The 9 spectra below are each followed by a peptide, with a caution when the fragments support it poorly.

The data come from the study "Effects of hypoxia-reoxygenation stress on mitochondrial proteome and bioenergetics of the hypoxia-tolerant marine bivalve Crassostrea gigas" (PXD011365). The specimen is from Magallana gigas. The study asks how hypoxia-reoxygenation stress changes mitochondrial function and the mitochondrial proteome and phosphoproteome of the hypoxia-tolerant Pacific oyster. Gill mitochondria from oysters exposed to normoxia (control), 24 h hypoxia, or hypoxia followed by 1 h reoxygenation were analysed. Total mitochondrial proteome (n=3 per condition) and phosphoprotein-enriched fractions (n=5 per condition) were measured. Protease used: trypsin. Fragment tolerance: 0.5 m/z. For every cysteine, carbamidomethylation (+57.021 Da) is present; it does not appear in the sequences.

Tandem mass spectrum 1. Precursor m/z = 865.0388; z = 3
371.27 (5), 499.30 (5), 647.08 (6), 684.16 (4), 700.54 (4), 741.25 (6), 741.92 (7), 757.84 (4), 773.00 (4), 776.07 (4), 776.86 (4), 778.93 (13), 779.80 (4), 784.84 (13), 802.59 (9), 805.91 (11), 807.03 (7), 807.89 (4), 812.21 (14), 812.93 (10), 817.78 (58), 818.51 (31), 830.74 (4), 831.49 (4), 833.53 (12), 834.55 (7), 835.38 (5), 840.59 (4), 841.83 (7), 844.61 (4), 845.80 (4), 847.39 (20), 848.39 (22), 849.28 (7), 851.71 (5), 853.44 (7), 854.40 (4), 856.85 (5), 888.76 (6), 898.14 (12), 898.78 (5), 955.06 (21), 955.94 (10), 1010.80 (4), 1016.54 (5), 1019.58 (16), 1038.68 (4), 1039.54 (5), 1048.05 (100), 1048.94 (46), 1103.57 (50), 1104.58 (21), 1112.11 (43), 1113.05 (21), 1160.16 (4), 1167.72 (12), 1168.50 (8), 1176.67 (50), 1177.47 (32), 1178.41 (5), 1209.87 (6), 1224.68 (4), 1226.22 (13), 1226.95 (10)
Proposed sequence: AAVEQGENEDEEGNETGSEVKEDK
ID confidence: 0.90
Alternatives: -
Modifications: none
Molecular formula: C102H161N29O50
Matched intensity: 43%
Cleavages seen: 10 of 23
Measured neutral mass: 2592.095 Da
Fragment ions:
371.27 5 b(4)
499.30 5 b(5)
647.08 6 y(12) 2+
684.16 4 ?
700.54 4 ?
741.25 6 ?
741.92 7 ?
757.84 4 ?
773.00 4 ?
776.07 4 y(14) 2+
776.86 4 ?
778.93 13 ?
779.80 4 ?
784.84 13 y(21) 3+
802.59 9 ?
805.91 11 ?
807.03 7 ?
807.89 4 ?
812.21 14 ?
812.93 10 ?
817.78 58 y(22) 3+
818.51 31 ?
830.74 4 ?
831.49 4 ?
833.53 12 y(15) 2+
834.55 7 ?
835.38 5 ?
840.59 4 ?
841.83 7 ?
844.61 4 ?
845.80 4 ?
847.39 20 ?
848.39 22 ?
849.28 7 ?
851.71 5 ?
853.44 7 ?
854.40 4 ?
856.85 5 ?
888.76 6 ?
898.14 12 y(16) 2+
898.78 5 ?
955.06 21 y(17) 2+
955.94 10 ?
1010.80 4 ?
1016.54 5 ?
1019.58 16 y(18) 2+
1038.68 4 ?
1039.54 5 ?
1048.05 100 y(19) 2+
1048.94 46 ?
1103.57 50 ?
1104.58 21 ?
1112.11 43 y(20) 2+
1113.05 21 ?
1160.16 4 ?
1167.72 12 y(21)-H2O 2+
1168.50 8 ?
1176.67 50 y(21) 2+
1177.47 32 ?
1178.41 5 ?
1209.87 6 ?
1224.68 4 ?
1226.22 13 y(22) 2+
1226.95 10 ?

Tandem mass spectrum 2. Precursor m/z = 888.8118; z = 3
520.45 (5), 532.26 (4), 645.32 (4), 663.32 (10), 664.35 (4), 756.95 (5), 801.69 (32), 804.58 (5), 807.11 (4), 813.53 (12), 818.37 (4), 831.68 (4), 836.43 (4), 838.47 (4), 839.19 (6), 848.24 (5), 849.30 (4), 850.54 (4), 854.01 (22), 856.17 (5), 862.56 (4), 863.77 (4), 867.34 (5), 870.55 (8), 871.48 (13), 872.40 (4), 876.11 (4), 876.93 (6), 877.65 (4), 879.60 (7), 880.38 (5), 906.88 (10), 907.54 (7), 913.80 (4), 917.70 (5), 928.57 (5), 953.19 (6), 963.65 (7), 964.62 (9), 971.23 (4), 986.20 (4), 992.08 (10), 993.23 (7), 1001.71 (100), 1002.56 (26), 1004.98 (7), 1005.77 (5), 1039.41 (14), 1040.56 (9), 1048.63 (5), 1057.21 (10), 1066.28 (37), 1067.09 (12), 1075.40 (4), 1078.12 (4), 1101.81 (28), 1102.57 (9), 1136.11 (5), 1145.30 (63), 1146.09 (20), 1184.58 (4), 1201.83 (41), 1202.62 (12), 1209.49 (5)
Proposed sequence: VYISAEPAGTADSHIIPQGILEAAIK
ID confidence: 0.90
Alternatives: -
Modifications: none
Molecular formula: C120H194N30O38
Matched intensity: 54%
Cleavages seen: 9 of 25
Measured neutral mass: 2663.414 Da
Fragment ions:
520.45 5 ?
532.26 4 ?
645.32 4 b(6)-H2O
663.32 10 b(6)
664.35 4 b(6) 13C
756.95 5 b(15) 2+
801.69 32 y(24) 3+
804.58 5 ?
807.11 4 ?
813.53 12 b(16) 2+ or b(8)-H2O
818.37 4 ?
831.68 4 ?
836.43 4 ?
838.47 4 y(16) 2+
839.19 6 ?
848.24 5 ?
849.30 4 ?
850.54 4 ?
854.01 22 ?
856.17 5 ?
862.56 4 ?
863.77 4 ?
867.34 5 ?
870.55 8 ?
871.48 13 ?
872.40 4 ?
876.11 4 ?
876.93 6 ?
877.65 4 ?
879.60 7 ?
880.38 5 ?
906.88 10 ?
907.54 7 ?
913.80 4 ?
917.70 5 ?
928.57 5 ?
953.19 6 y(19) 2+
963.65 7 ?
964.62 9 ?
971.23 4 ?
986.20 4 ?
992.08 10 ?
993.23 7 ?
1001.71 100 y(20) 2+
1002.56 26 ?
1004.98 7 ?
1005.77 5 ?
1039.41 14 y(10)
1040.56 9 y(10) 13C
1048.63 5 ?
1057.21 10 y(21)-H2O 2+
1066.28 37 y(21) 2+
1067.09 12 ?
1075.40 4 ?
1078.12 4 ?
1101.81 28 y(22) 2+
1102.57 9 ?
1136.11 5 ?
1145.30 63 y(23) 2+
1146.09 20 ?
1184.58 4 ?
1201.83 41 y(24) 2+
1202.62 12 ?
1209.49 5 ?

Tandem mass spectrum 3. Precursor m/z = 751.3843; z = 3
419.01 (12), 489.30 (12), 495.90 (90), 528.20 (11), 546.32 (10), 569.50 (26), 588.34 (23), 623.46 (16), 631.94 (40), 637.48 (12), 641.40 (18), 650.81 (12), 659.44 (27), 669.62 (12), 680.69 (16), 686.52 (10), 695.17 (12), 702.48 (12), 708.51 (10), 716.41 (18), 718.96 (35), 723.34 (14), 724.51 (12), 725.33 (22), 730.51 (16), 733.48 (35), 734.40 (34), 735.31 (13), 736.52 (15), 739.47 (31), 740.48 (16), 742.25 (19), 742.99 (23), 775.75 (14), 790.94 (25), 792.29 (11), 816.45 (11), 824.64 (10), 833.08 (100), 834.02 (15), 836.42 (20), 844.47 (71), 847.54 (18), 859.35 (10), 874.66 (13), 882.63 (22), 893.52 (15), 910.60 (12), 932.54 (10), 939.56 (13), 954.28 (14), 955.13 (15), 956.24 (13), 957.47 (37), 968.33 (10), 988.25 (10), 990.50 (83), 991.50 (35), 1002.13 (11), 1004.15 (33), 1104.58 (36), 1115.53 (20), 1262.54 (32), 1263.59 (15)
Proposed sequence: IDFLVNNGGGQFPGPASSFSLK
ID confidence: 0.90
Alternatives: -
Modifications: none
Molecular formula: C103H154N26O31
Matched intensity: 44%
Cleavages seen: 9 of 21
Measured neutral mass: 2251.131 Da
Fragment ions:
419.01 12 ?
489.30 12 b(4)
495.90 90 y(10) 2+
528.20 11 ?
546.32 10 ?
569.50 26 y(11) 2+
588.34 23 b(5)
623.46 16 ?
631.94 40 b(12) 2+
637.48 12 ?
641.40 18 ?
650.81 12 ?
659.44 27 ?
669.62 12 ?
680.69 16 ?
686.52 10 ?
695.17 12 ?
702.48 12 b(6)
708.51 10 ?
716.41 18 ?
718.96 35 y(15) 2+
723.34 14 ?
724.51 12 ?
725.33 22 ?
730.51 16 ?
733.48 35 ?
734.40 34 ?
735.31 13 ?
736.52 15 ?
739.47 31 y(7)
740.48 16 y(7) 13C
742.25 19 ?
742.99 23 ?
775.75 14 ?
790.94 25 ?
792.29 11 ?
816.45 11 b(7)
824.64 10 ?
833.08 100 y(17) 2+
834.02 15 ?
836.42 20 y(8)
844.47 71 ?
847.54 18 ?
859.35 10 ?
874.66 13 ?
882.63 22 y(18) 2+
893.52 15 y(9)
910.60 12 ?
932.54 10 ?
939.56 13 ?
954.28 14 ?
955.13 15 ?
956.24 13 ?
957.47 37 ?
968.33 10 ?
988.25 10 ?
990.50 83 y(10)
991.50 35 y(10) 13C
1002.13 11 ?
1004.15 33 ?
1104.58 36 ?
1115.53 20 b(11)
1262.54 32 b(12)
1263.59 15 b(12) 13C

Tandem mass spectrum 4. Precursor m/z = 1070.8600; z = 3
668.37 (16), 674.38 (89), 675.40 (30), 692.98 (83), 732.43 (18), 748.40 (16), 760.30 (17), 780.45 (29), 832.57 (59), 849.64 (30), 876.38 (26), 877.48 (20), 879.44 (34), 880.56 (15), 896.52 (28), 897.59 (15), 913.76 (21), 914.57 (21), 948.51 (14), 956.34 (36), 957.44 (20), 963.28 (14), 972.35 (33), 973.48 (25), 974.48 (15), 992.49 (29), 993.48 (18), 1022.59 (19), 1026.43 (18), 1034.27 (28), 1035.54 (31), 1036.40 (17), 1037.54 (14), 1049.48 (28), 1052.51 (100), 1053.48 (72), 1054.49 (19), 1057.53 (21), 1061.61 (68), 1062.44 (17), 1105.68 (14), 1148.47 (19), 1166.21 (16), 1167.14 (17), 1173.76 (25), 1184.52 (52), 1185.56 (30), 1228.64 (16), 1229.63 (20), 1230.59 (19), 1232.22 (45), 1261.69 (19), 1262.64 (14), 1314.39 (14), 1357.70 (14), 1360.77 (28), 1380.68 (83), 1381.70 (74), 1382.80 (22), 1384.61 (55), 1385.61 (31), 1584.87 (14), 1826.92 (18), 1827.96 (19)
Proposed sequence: LTGTVLYPDPEISNYYPPELSDEEIDLK
ID confidence: 0.60
Alternatives: -
Measured neutral mass: 3209.558 Da
Fragment ions:
668.37 16 ?
674.38 89 ?
675.40 30 ?
692.98 83 y(12) 2+
732.43 18 ?
748.40 16 b(7)
760.30 17 ?
780.45 29 ?
832.57 59 b(15) 2+
849.64 30 ?
876.38 26 ?
877.48 20 ?
879.44 34 ?
880.56 15 ?
896.52 28 ?
897.59 15 ?
913.76 21 ?
914.57 21 ?
948.51 14 y(8)
956.34 36 y(16) 2+
957.44 20 ?
963.28 14 ?
972.35 33 ?
973.48 25 ?
974.48 15 ?
992.49 29 ?
993.48 18 ?
1022.59 19 ?
1026.43 18 ?
1034.27 28 ?
1035.54 31 ?
1036.40 17 ?
1037.54 14 ?
1049.48 28 ?
1052.51 100 ?
1053.48 72 ?
1054.49 19 ?
1057.53 21 b(10)
1061.61 68 y(9)
1062.44 17 y(9) 13C
1105.68 14 ?
1148.47 19 ?
1166.21 16 ?
1167.14 17 ?
1173.76 25 ?
1184.52 52 ?
1185.56 30 ?
1228.64 16 ?
1229.63 20 ?
1230.59 19 ?
1232.22 45 y(21) 2+
1261.69 19 ?
1262.64 14 ?
1314.39 14 ?
1357.70 14 ?
1360.77 28 ?
1380.68 83 ?
1381.70 74 ?
1382.80 22 ?
1384.61 55 y(12)
1385.61 31 y(12) 13C
1584.87 14 ?
1826.92 18 b(16)
1827.96 19 b(16) 13C

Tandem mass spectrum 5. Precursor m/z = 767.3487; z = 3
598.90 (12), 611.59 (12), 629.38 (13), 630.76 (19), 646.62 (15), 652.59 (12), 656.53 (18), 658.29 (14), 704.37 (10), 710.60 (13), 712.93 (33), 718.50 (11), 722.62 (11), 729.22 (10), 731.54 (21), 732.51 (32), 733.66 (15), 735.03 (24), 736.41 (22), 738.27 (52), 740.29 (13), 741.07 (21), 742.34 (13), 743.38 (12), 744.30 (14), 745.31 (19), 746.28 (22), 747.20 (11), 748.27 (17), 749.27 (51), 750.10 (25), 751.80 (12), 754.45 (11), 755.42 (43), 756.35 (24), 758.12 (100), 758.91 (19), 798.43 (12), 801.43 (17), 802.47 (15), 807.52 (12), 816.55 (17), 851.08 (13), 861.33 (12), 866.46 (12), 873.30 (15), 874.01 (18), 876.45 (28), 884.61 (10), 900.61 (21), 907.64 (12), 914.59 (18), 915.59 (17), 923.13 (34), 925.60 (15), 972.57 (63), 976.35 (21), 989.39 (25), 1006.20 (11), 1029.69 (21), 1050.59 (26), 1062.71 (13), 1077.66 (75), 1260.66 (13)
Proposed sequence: AEAAEYQIIDGYDENNM[Oxidation]PIK
ID confidence: 0.90
Alternatives: -
Modifications: oxidation on M17
Molecular formula: C99H150N24O37S
Matched intensity: 30%
Cleavages seen: 9 of 19
Measured neutral mass: 2299.024 Da
Fragment ions:
598.90 12 y(10) 2+
611.59 12 ?
629.38 13 ?
630.76 19 ?
646.62 15 ?
652.59 12 ?
656.53 18 y(11) 2+
658.29 14 ?
704.37 10 ?
710.60 13 ?
712.93 33 y(12) 2+
718.50 11 ?
722.62 11 ?
729.22 10 ?
731.54 21 ?
732.51 32 y(6)
733.66 15 y(6) 13C
735.03 24 ?
736.41 22 ?
738.27 52 ?
740.29 13 ?
741.07 21 ?
742.34 13 ?
743.38 12 ?
744.30 14 ?
745.31 19 b(7)-H2O
746.28 22 b(7)-NH3
747.20 11 b(7)-NH3 13C
748.27 17 ?
749.27 51 ?
750.10 25 ?
751.80 12 ?
754.45 11 ?
755.42 43 ?
756.35 24 ?
758.12 100 ?
758.91 19 ?
798.43 12 ?
801.43 17 ?
802.47 15 ?
807.52 12 ?
816.55 17 ?
851.08 13 ?
861.33 12 y(7)
866.46 12 ?
873.30 15 ?
874.01 18 ?
876.45 28 b(8)
884.61 10 ?
900.61 21 ?
907.64 12 ?
914.59 18 ?
915.59 17 ?
923.13 34 ?
925.60 15 ?
972.57 63 b(17) 2+
976.35 21 y(8)
989.39 25 b(9)
1006.20 11 ?
1029.69 21 ?
1050.59 26 y(18) 2+
1062.71 13 ?
1077.66 75 b(19) 2+
1260.66 13 ?

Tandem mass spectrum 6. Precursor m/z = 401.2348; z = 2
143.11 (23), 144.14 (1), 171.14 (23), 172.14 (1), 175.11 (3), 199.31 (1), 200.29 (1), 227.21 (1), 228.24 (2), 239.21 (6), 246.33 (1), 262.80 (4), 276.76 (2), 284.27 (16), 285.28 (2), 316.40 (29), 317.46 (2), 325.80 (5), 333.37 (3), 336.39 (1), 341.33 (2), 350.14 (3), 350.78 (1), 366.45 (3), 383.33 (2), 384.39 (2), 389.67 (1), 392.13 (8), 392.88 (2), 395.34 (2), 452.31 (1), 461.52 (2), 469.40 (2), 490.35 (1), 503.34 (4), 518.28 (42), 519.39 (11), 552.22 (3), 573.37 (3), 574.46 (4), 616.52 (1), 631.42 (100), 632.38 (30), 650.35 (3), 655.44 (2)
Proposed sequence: GILGQWK
ID confidence: 0.99
Alternatives: -
Modifications: none
Molecular formula: C38H60N10O9
Matched intensity: 78%
Cleavages seen: 4 of 6
Measured neutral mass: 800.455 Da
Fragment ions:
143.11 23 a(2)
144.14 1 ?
171.14 23 b(2)
172.14 1 ?
175.11 3 ?
199.31 1 ?
200.29 1 ?
227.21 1 ?
228.24 2 ?
239.21 6 ?
246.33 1 ?
262.80 4 ?
276.76 2 ?
284.27 16 b(3)
285.28 2 ?
316.40 29 y(5) 2+
317.46 2 ?
325.80 5 ?
333.37 3 y(2)
336.39 1 ?
341.33 2 ?
350.14 3 ?
350.78 1 ?
366.45 3 ?
383.33 2 ?
384.39 2 ?
389.67 1 ?
392.13 8 ?
392.88 2 ?
395.34 2 ?
452.31 1 ?
461.52 2 ?
469.40 2 b(5)
490.35 1 ?
503.34 4 ?
518.28 42 y(4)
519.39 11 y(4) 13C
552.22 3 ?
573.37 3 ?
574.46 4 ?
616.52 1 ?
631.42 100 y(5)
632.38 30 y(5) 13C
650.35 3 ?
655.44 2 b(6)

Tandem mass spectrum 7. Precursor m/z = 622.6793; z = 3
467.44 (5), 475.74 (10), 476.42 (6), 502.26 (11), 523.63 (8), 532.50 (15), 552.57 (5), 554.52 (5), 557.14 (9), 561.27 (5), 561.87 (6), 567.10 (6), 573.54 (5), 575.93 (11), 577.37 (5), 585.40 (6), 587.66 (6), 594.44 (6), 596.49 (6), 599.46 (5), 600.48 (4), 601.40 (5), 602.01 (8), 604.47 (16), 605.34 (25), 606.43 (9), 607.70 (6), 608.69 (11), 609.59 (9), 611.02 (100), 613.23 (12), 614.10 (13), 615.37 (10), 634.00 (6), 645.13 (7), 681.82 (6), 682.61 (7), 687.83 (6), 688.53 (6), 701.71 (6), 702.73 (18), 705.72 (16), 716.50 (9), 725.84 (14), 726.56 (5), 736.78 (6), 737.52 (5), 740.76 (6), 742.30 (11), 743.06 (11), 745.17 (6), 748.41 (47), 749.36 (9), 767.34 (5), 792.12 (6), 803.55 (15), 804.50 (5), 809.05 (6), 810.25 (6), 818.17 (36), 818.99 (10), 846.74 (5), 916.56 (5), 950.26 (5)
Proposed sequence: NPFVHNLQLSTLDIVR
ID confidence: 0.90
Alternatives: -
Modifications: none
Molecular formula: C84H136N24O24
Matched intensity: 13%
Cleavages seen: 5 of 15
Measured neutral mass: 1865.016 Da
Fragment ions:
467.44 5 ?
475.74 10 b(8) 2+
476.42 6 ?
502.26 11 y(4)
523.63 8 ?
532.50 15 b(9) 2+
552.57 5 ?
554.52 5 ?
557.14 9 ?
561.27 5 ?
561.87 6 ?
567.10 6 ?
573.54 5 ?
575.93 11 b(10) 2+
577.37 5 ?
585.40 6 ?
587.66 6 ?
594.44 6 ?
596.49 6 ?
599.46 5 ?
600.48 4 ?
601.40 5 ?
602.01 8 ?
604.47 16 ?
605.34 25 ?
606.43 9 ?
607.70 6 ?
608.69 11 ?
609.59 9 ?
611.02 100 ?
613.23 12 ?
614.10 13 ?
615.37 10 y(5)
634.00 6 ?
645.13 7 ?
681.82 6 ?
682.61 7 ?
687.83 6 ?
688.53 6 ?
701.71 6 ?
702.73 18 ?
705.72 16 ?
716.50 9 y(6)
725.84 14 ?
726.56 5 ?
736.78 6 ?
737.52 5 ?
740.76 6 ?
742.30 11 ?
743.06 11 ?
745.17 6 ?
748.41 47 ?
749.36 9 ?
767.34 5 ?
792.12 6 ?
803.55 15 y(7)
804.50 5 ?
809.05 6 ?
810.25 6 ?
818.17 36 ?
818.99 10 ?
846.74 5 ?
916.56 5 y(8)
950.26 5 ?

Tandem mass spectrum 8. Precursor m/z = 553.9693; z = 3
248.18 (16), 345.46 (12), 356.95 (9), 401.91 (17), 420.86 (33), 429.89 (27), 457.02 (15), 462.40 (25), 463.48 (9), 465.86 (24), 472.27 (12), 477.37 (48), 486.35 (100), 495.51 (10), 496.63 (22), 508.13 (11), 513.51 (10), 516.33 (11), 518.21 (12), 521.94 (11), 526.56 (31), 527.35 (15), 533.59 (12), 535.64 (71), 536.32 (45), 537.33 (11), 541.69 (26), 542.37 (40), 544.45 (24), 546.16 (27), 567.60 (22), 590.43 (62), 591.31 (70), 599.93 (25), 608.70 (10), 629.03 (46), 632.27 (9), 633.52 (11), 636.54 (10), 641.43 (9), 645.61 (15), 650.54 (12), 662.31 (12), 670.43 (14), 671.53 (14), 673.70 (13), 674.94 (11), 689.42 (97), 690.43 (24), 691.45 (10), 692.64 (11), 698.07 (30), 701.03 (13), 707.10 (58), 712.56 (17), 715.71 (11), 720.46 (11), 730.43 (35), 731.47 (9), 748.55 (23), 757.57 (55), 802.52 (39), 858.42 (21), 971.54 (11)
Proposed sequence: ERDDLTQLVQTLTK
ID confidence: 0.99
Alternatives: -
Modifications: none
Molecular formula: C70H122N20O26
Matched intensity: 57%
Cleavages seen: 8 of 13
Measured neutral mass: 1658.886 Da
Fragment ions:
248.18 16 y(2)
345.46 12 y(6) 2+
356.95 9 ?
401.91 17 y(7) 2+
420.86 33 b(7)-H2O 2+
429.89 27 b(7) 2+
457.02 15 ?
462.40 25 y(4)
463.48 9 y(4) 13C
465.86 24 y(8) 2+
472.27 12 ?
477.37 48 b(8)-H2O 2+
486.35 100 b(8) 2+
495.51 10 ?
496.63 22 ?
508.13 11 ?
513.51 10 ?
516.33 11 b(4) or y(9) 2+
518.21 12 ?
521.94 11 ?
526.56 31 ?
527.35 15 ?
533.59 12 ?
535.64 71 b(9) 2+
536.32 45 ?
537.33 11 ?
541.69 26 ?
542.37 40 ?
544.45 24 ?
546.16 27 ?
567.60 22 ?
590.43 62 y(5)
591.31 70 ?
599.93 25 b(10) 2+
608.70 10 ?
629.03 46 ?
632.27 9 ?
633.52 11 ?
636.54 10 ?
641.43 9 ?
645.61 15 ?
650.54 12 b(11) 2+
662.31 12 ?
670.43 14 ?
671.53 14 ?
673.70 13 ?
674.94 11 ?
689.42 97 y(6)
690.43 24 y(6) 13C
691.45 10 ?
692.64 11 ?
698.07 30 b(12)-H2O 2+
701.03 13 ?
707.10 58 b(12) 2+
712.56 17 ?
715.71 11 ?
720.46 11 ?
730.43 35 b(6)
731.47 9 b(6) 13C
748.55 23 b(13)-H2O 2+
757.57 55 b(13) 2+
802.52 39 y(7)
858.42 21 b(7)
971.54 11 b(8)

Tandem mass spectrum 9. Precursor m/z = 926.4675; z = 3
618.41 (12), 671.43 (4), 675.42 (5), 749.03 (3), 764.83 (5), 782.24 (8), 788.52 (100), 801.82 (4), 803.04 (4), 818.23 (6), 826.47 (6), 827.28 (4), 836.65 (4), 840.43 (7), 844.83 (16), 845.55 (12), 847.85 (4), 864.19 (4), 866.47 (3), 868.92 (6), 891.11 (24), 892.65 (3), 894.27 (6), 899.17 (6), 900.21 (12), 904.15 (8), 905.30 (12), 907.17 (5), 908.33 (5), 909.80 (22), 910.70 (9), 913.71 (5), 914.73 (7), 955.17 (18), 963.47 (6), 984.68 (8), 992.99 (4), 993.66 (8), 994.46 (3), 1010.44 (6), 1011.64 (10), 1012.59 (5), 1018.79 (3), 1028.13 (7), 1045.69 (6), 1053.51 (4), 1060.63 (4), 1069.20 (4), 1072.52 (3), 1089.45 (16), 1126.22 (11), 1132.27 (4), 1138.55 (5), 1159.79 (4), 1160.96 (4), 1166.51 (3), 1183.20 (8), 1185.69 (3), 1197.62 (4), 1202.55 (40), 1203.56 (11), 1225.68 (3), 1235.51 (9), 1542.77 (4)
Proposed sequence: VAPVTSGYNTVIPENPPSYDTIISDK
ID confidence: 0.60
Alternatives: -
Measured neutral mass: 2776.381 Da
Fragment ions:
618.41 12 y(11) 2+
671.43 4 ?
675.42 5 ?
749.03 3 ?
764.83 5 ?
782.24 8 ?
788.52 100 y(14) 2+
801.82 4 ?
803.04 4 ?
818.23 6 ?
826.47 6 ?
827.28 4 ?
836.65 4 ?
840.43 7 ?
844.83 16 y(15) 2+
845.55 12 ?
847.85 4 ?
864.19 4 ?
866.47 3 ?
868.92 6 b(17) 2+
891.11 24 ?
892.65 3 ?
894.27 6 ?
899.17 6 ?
900.21 12 ?
904.15 8 ?
905.30 12 ?
907.17 5 ?
908.33 5 ?
909.80 22 ?
910.70 9 ?
913.71 5 ?
914.73 7 ?
955.17 18 ?
963.47 6 ?
984.68 8 ?
992.99 4 ?
993.66 8 ?
994.46 3 ?
1010.44 6 ?
1011.64 10 ?
1012.59 5 ?
1018.79 3 ?
1028.13 7 ?
1045.69 6 ?
1053.51 4 ?
1060.63 4 ?
1069.20 4 ?
1072.52 3 b(11)-NH3
1089.45 16 b(11)
1126.22 11 ?
1132.27 4 ?
1138.55 5 y(10)
1159.79 4 ?
1160.96 4 ?
1166.51 3 ?
1183.20 8 ?
1185.69 3 ?
1197.62 4 ?
1202.55 40 b(12)
1203.56 11 b(12) 13C
1225.68 3 ?
1235.51 9 y(11)
1542.77 4 b(15)